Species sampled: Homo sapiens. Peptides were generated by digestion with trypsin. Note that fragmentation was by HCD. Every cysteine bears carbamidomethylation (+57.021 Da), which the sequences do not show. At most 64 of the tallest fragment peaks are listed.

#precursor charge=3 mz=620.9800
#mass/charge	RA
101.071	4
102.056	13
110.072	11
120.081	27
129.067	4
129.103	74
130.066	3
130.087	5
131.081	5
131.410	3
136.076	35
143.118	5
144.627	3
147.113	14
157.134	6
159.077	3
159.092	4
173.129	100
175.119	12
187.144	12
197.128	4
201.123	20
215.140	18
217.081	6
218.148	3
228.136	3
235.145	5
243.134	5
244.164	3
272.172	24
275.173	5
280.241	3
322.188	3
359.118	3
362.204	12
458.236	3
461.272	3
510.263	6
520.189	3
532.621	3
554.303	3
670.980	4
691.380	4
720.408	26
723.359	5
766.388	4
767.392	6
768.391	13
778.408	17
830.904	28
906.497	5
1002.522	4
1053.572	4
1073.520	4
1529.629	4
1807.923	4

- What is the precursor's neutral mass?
  1859.918 Da. Working: subtract the proton mass 1.00728 from the m/z, then multiply by 3.

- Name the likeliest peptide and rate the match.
  SLSEYNNFKSMVVSGAK - 99%

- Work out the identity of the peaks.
  147.11 y_1+, 218.15 y_2+, 275.17 y_3+, 362.20 y_4+, 461.27 y_5+, 691.38 y_7+, 778.41 y_8+, 906.50 y_9+, 1053.57 y_10+, 830.90 y_15++, 201.12 b_2+, 129.10 y_1-H2O+, 130.09 y_1-NH3+, 173.13 a_2+, 101.07 internal GA-CO, 129.07 internal GA, 217.08 internal SE, 102.06 imm(E), 120.08 imm(F), 136.08 imm(Y)

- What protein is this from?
  DNA-directed RNA polymerase II subunit RPB1 (POLR2A, P24928), residues 759 to 775.

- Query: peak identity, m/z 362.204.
  Identity of m/z 362.204: y_4+ - the last 4 residues (SGAK), charge 1+.